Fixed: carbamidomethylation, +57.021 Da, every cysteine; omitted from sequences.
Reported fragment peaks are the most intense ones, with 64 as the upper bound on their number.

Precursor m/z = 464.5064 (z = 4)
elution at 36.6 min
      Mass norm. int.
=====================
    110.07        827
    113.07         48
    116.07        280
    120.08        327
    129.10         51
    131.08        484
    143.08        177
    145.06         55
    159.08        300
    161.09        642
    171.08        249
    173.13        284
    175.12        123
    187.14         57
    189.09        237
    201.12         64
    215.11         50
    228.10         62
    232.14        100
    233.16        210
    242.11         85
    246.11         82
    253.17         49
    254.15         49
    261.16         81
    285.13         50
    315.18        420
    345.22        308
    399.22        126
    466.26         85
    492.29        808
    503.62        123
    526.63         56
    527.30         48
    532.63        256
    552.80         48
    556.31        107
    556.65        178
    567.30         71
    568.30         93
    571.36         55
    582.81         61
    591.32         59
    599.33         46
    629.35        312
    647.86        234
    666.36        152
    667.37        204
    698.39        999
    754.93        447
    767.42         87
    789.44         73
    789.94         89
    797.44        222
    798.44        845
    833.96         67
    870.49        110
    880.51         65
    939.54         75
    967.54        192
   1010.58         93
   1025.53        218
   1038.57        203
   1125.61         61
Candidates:
1. TSASLTIRPMPAHFIGR [0.99]
PTMs: none; Molecular formula: C82H135N25O22S; Error: +1.7 ppm; Matched intensity: 80%; Backbone bonds with an ion: 13 of 16; Protein match: Obscurin (OBSCN, Q5VST9); Location: 3351-3367; Residues the ladder does not order: T1-S2, P9-M10, P11-A12
Fragment ions: y_12^2 at 698.39 | y_14^2 at 798.44 | imm(H) at 110.07 | y_4 at 492.29 | a_2 at 161.09 | int SA-CO at 131.08 | y_13^2 at 754.93 | y_5^2 at 315.18 | imm(F) at 120.08 | y_5 at 629.35 | y_3 at 345.22 | int SA at 159.08 | int SL-CO at 173.13 | y_14^3 at 532.63 | b_2-H2O at 171.08 | b_2 at 189.09 | y_11^2 at 647.86 | y_7 at 797.44 | y_9 at 1025.53 | int FI-CO at 233.16 | y_15^3+i at 556.65 | y_7^2 at 399.22 | y_13^3 at 503.62 | y_1 at 175.12 | y_15^3 at 556.31 | y_2 at 232.14 | y_14-H2O^2+i at 789.94 | b_3-H2O at 242.11 | int SAS at 246.11 | int FI at 261.16 | y_14-H2O^2 at 789.44 | y_15^2 at 833.96 | int SL at 201.12 | int SAS-H2O at 228.10 | y_10-NH3^2 at 582.81 | y_10^2 at 591.32 | y_2-NH3 at 215.11 | int HF at 285.13

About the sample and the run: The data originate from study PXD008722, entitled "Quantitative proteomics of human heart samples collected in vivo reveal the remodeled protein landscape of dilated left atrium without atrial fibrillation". Taxon: Homo sapiens. Recorded for this sample: material: right atrium biopsy; clinical group: mitral valve regurgitation; fraction: 6. Proteolysis was carried out with trypsin. The peptide ions were fragmented by HCD; the mass spectrometer was Q Exactive.